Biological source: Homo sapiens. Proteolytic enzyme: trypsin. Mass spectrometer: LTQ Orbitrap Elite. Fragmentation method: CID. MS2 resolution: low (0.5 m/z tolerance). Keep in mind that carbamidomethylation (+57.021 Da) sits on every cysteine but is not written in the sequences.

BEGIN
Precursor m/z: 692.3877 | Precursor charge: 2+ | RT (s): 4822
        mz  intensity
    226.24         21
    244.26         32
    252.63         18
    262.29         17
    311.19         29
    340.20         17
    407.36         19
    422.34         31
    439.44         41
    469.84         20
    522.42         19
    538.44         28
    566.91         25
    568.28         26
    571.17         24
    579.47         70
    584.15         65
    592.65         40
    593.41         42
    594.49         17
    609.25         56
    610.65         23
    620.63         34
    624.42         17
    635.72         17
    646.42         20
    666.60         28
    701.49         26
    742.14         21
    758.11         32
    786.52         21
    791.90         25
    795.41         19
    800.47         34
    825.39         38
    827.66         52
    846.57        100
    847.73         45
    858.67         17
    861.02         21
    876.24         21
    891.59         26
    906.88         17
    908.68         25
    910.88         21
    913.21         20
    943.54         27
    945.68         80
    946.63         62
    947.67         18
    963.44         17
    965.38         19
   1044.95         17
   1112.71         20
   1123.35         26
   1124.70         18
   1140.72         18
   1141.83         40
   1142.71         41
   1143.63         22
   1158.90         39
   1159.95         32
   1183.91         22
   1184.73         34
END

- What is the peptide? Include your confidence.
  PQNVVFDVQIPK
Assignment confidence: very high, 98%

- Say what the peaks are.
  226.24 (b2), 244.26 (y2), 340.20 (b3), 422.34 (b4-17), 439.44 (b4), 538.44 (b5), 800.47 (b7), 846.57 (y7), 847.73 (y7 iso1), 945.68 (y8), 946.63 (y8 iso1), 1112.71 (a10), 1140.72 (b10), 1158.90 (y10), 1159.95 (y10 iso1)